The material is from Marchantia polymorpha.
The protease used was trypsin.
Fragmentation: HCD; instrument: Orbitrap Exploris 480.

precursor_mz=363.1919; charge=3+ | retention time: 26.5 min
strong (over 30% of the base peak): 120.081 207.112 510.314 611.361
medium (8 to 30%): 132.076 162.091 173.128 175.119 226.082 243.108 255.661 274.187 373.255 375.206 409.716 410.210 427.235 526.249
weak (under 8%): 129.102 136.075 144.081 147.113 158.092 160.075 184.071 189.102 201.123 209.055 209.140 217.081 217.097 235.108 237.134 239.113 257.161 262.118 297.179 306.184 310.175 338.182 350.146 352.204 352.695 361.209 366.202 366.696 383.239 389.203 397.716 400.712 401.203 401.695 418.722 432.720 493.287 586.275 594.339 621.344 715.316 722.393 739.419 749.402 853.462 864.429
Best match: SFNQTHVVR
ID confidence: confident, 99%
Competing matches: none found
Modifications: none
Formula: C47H74N16O14
Calculated mass: 1086.5570 Da
Share of listed intensity explained: 66%
Bond coverage: 7 of 8
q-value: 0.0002
Protein match: Remorin C-terminal domain-containing protein (AXG93_4332s1040, A0A176W2E2)
Protein's organism: Marchantia polymorpha
Residues whose order the peaks leave open: S1-F2
Peak identities:
120.081 → F immonium
158.092 → y1-NH3
175.119 → y1
207.112 → a2
209.140 → internal-HV-CO
217.097 → b2-H2O
235.108 → b2
237.134 → internal-HV
239.113 → internal-TH
243.108 → internal-NQ
255.661 → y4 2+
257.161 → y2-NH3
262.118 → internal-FN
274.187 → y2
297.179 → y5-H2O 2+
306.184 → y5 2+
338.182 → internal-THV
361.209 → y6-H2O 2+
373.255 → y3
418.722 → y7-NH3 2+
427.235 → y7 2+
493.287 → y4-NH3
510.314 → y4
594.339 → y5-NH3
611.361 → y5
715.316 → b6
722.393 → y6-NH3
739.419 → y6
853.462 → y7